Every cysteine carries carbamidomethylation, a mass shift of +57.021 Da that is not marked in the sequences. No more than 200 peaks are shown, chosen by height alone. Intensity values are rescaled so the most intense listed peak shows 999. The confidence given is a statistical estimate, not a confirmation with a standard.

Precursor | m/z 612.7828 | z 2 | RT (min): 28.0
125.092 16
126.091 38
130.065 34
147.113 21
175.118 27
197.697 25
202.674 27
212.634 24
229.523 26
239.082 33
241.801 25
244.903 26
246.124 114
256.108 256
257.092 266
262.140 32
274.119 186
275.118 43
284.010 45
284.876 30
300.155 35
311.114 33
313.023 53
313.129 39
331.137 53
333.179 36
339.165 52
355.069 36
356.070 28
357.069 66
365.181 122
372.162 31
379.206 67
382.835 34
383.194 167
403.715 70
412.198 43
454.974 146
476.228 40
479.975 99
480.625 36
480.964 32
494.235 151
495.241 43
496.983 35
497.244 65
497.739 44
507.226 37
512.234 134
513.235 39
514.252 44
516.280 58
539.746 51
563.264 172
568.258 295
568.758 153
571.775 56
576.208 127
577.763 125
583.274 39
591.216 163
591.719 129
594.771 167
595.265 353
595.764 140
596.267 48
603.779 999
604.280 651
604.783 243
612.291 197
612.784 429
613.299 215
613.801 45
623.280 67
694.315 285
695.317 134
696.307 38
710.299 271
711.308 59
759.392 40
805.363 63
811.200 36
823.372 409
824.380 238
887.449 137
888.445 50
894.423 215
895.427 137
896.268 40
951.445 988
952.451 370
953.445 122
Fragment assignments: 175.118 (y1) | 379.206 (y3) | 494.235 (y4) | 623.280 (y5) | 694.315 (y6) | 951.445 (y8) | 476.228 (y8 2+) | 603.779 (parent-H2O 2+) | 495.241 (y4 isotope) | 604.280 (parent-H2O 2+ isotope) | 604.783 (parent-H2O 2+ 2nd isotope) | 695.317 (y6 isotope) | 952.451 (y8 isotope)
Interpretation: [Carbamyl]-ETKEAEDGFR [strong]
Molecular formula: C50H77N15O21; Error: +7.5 ppm; Explained intensity: 35%; Backbone bonds with an ion: 6 of 9; Measured neutral mass: 1223.551 Da; Order not shown by the fragments: E1-T2, K3-E4, G8-F9

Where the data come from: The analysed material came from Homo sapiens. The enzyme used for digestion was trypsin. Fragmentation was carried out by HCD.